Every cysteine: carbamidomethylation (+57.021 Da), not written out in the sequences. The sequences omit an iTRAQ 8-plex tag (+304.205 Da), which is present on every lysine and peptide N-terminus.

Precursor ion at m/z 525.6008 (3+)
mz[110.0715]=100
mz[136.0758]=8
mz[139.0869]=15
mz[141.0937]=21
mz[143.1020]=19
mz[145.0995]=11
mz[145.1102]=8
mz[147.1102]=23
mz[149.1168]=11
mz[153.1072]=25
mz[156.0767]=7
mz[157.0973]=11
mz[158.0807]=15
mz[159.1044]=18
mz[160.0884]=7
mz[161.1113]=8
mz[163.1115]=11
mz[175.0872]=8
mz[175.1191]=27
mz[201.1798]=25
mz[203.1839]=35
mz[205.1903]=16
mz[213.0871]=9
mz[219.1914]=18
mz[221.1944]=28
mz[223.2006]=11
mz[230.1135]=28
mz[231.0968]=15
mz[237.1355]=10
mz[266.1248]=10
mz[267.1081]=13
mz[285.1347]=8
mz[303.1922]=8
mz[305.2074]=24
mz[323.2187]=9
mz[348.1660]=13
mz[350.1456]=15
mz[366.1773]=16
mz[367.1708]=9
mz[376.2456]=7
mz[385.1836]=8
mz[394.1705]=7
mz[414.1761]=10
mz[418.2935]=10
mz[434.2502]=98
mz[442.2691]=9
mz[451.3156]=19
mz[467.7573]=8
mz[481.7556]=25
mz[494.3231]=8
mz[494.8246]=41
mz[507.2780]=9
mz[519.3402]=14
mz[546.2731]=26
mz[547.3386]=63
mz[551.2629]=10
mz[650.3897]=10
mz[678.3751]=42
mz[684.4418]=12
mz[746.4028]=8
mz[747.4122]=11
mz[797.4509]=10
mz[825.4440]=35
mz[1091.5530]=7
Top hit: ELMFHEVHQT, very high
PTMs: only the fixed ones | Calculated mass: 1573.7866 Da | Matched intensity: 48% | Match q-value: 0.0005 | Precursor neutral mass: 1573.781 Da
Matched peaks: y3+ 385.1836; b1+ 434.2502; b2+ 547.3386; b3+ 678.3751; b4+ 825.4440; b5++ 481.7556; b6+ 1091.5530; b6++ 546.2731; y2-H2O+ 230.1135; y2-NH3+ 231.0968; y3-H2O+ 367.1708; a2+ 519.3402; a3+ 650.3897; a4+ 797.4509; int(VH) 237.1355; int(HQ) 266.1248; int(HE) 267.1081; int(FH) 285.1347; int(HEV-H2O) 348.1660; int(HEV) 366.1773; int(FHE) 414.1761; Imm-H 110.0715

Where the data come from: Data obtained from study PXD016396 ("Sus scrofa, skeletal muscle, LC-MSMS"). This one is from Sus scrofa domesticus. The enzyme used for digestion was trypsin. Instrument: Orbitrap Fusion; fragmentation: HCD.